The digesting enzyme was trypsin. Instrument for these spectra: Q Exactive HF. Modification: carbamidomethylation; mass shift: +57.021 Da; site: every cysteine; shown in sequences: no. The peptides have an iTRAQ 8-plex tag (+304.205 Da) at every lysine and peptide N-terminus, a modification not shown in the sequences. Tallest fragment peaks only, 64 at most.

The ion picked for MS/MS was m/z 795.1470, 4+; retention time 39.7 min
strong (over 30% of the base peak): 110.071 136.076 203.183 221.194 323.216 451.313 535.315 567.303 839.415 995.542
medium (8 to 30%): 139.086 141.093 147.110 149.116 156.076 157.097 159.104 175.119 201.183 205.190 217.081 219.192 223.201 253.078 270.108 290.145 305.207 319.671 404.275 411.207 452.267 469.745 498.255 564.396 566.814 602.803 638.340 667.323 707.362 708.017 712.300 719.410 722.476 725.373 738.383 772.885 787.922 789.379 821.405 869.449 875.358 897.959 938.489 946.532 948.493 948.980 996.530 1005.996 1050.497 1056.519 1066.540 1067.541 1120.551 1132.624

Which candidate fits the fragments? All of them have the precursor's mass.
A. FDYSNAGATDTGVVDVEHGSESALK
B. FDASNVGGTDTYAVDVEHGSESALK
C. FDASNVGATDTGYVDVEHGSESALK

FDASNVGATDTGYVDVEHGSESALK, choice C. Per candidate, the matched b and y ions number 8 for A, 13 for B and 19 for C.

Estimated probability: 99%
Matched peaks:
ion	m/z
Imm-H	110.071
Imm-Y	136.076
int VG	157.097
int TD	217.081
y1	451.313
y2	564.396
y8^2+	566.814
b2	567.303
b3	638.340
b4-H2O	707.362
y4	722.476
b4	725.373
y11^2+	738.383
y12^2+	787.922
b5-H2O	821.405
b5	839.415
y13^2+	869.449
y14^2+	897.959
b6	938.489
y15^2+	948.493
y16^2+	1005.996
y17^2+	1056.519
b8	1066.540
y19^2+	1120.551
y8	1132.624